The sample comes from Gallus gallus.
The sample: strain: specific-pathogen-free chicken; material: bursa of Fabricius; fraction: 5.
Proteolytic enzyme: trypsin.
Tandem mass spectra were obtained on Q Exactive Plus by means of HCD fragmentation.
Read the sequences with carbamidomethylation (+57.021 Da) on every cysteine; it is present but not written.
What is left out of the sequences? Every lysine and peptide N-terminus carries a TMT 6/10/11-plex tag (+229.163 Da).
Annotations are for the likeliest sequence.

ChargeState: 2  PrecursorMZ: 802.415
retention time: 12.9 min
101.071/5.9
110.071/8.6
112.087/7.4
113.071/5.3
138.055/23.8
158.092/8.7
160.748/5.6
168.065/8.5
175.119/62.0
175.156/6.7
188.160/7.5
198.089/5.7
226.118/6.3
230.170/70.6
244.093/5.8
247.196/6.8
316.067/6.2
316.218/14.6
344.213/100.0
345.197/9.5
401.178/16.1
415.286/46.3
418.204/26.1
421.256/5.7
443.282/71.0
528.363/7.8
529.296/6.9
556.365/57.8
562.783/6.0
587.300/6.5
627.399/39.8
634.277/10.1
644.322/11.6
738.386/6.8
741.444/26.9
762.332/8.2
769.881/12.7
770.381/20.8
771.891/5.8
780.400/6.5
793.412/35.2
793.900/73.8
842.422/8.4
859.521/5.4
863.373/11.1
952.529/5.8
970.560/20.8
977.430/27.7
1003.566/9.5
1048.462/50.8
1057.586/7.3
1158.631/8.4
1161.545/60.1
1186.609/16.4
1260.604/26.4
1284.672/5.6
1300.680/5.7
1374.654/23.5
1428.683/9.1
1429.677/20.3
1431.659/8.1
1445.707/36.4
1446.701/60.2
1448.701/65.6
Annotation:
175.119  y1
418.204  y3
634.277  y5
762.332  y6
863.373  y7
977.430  y8
1048.462  y9
1161.545  y10
1260.604  y11
344.213  b1
443.282  b2
556.365  b3
627.399  b4
741.444  b5
970.560  b7
1057.586  b8
1186.609  b9
1300.680  b10
158.092  y1-NH3
401.178  y3-NH3
952.529  b7-H2O
316.218  a1
415.286  a2
528.363  a3
1158.631  a9
793.412  prec-H2O^2
793.900  prec-NH3^2
244.093  internal-EN
101.071  Q immonium
112.087  R-NH3 immonium
230.170  whole tag
Putative peptide: NVLANTQSENER
Reliability: very high
Modified residues: only the fixed ones
Backbone bonds with an ion: 11 of 11
Observed mass: 1602.815 Da
Order taken from the database: none